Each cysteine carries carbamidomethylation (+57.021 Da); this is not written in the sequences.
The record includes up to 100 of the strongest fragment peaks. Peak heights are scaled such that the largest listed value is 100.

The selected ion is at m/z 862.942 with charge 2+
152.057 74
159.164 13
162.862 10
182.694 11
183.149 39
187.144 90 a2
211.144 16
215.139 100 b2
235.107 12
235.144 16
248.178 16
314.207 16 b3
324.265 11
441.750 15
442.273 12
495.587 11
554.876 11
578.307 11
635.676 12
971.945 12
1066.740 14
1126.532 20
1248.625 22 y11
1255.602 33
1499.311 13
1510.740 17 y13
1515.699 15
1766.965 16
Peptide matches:
#1 TIVYATDCVLAELEK [toss-up]
Observed mass: 1723.869 Da

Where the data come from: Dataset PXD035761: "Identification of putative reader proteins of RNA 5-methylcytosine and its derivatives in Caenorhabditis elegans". The specimen is from Caenorhabditis elegans. Sample conditions: material: whole worm lysate, RNA bait pulldown; time: gravid adult; medium: NGM plates with E. coli HB101. Proteins were cut into peptides with trypsin. Run on Q Exactive. These are deconvoluted peaks, so an ion of higher charge, the precursor included, can appear at its 1+ m/z.